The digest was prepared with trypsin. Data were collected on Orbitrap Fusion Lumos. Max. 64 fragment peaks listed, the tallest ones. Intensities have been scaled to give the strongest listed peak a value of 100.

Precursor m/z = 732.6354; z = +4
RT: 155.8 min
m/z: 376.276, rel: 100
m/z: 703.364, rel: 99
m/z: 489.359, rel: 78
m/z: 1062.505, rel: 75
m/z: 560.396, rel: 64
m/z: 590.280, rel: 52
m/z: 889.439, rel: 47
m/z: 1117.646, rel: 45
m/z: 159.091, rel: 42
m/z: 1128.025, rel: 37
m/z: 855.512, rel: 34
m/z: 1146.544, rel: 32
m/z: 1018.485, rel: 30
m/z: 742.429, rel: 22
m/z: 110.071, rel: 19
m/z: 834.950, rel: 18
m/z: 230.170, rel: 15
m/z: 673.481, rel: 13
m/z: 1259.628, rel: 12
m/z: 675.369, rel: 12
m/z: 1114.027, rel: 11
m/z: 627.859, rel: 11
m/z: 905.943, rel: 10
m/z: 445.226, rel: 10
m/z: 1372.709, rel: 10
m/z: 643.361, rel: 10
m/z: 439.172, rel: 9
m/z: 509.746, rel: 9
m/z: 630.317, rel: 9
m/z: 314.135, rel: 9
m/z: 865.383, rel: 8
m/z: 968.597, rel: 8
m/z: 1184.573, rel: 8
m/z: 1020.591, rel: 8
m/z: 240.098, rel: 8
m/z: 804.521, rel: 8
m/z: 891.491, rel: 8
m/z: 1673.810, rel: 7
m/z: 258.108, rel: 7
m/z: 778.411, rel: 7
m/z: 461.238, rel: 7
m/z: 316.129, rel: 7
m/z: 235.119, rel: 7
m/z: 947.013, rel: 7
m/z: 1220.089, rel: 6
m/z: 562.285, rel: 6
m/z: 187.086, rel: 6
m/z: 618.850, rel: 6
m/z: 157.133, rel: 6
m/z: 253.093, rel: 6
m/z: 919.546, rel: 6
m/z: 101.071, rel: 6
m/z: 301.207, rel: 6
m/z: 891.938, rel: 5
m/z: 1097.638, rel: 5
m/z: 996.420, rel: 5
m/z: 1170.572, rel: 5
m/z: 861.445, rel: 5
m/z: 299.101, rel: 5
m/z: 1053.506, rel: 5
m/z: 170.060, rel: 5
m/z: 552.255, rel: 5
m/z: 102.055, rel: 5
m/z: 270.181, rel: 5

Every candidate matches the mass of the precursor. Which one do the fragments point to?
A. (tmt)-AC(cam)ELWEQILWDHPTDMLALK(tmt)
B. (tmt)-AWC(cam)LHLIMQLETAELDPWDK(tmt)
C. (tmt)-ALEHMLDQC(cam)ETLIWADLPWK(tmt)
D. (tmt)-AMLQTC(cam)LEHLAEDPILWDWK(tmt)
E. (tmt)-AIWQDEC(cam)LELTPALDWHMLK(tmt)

Which one? A, (tmt)-AC(cam)ELWEQILWDHPTDMLALK(tmt). Ion types: b and y; matched: 27 for A, 3 for B, 2 for C, 2 for D and 4 for E.

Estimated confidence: confident, 99%
Annotation:
376.276,y1
489.359,y2
560.396,y3
673.481,y4
804.521,y5
919.546,y6
1020.591,y7
1117.646,y8
627.859,y9²⁺
778.411,y11²⁺
834.950,y12²⁺
891.491,y13²⁺
301.207,b1
461.238,b2
590.280,b3
703.364,b4
889.439,b5
1018.485,b6
1146.544,b7
1259.628,b8
1372.709,b9
1673.810,b11
905.943,b12²⁺
1062.505,b15²⁺
1128.025,b16²⁺
1184.573,b17²⁺
1220.089,b18²⁺
618.850,y9-H2O²⁺
947.013,y14-NH3²⁺
1053.506,b15-H2O²⁺
562.285,a3
675.369,a4
861.445,a5
235.119,internal HP
240.098,internal EQ-H2O
253.093,internal DH
258.108,internal EQ
314.135,internal PTD
316.129,internal WE
439.172,internal WDH
552.255,internal LWDH
101.071,Imm-Q
102.055,Imm-E
110.071,Imm-H
159.091,Imm-W
230.170,cleaved tag